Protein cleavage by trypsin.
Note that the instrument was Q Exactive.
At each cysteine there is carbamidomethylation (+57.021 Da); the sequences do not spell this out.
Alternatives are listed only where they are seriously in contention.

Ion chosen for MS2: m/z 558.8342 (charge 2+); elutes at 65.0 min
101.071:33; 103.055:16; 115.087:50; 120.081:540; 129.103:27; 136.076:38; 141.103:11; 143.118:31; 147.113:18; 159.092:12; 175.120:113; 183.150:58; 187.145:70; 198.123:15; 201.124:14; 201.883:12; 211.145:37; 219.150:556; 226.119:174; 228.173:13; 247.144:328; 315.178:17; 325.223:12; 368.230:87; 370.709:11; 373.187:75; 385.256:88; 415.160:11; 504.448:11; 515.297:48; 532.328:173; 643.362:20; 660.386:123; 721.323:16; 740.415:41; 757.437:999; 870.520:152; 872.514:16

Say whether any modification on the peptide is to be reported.
None.

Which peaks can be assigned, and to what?
101.071 Imm-Q
120.081 Imm-F
175.120 y1
183.150 int. IP-CO
198.123 int. PQ-CO
211.145 int. IP
219.150 a2
226.119 int. PQ
247.144 b2
368.230 y3-NH3
370.709 y6-NH3++
373.187 int. PQF
385.256 y3
515.297 y4-NH3
532.328 y4
643.362 y5-NH3
660.386 y5
740.415 y6-NH3
757.437 y6
870.520 y7

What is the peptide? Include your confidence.
FVIPQFPLR, almost certain

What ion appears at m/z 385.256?
Peak m/z 385.256 -> y3: the last 3 residues (PLR), charge 1+.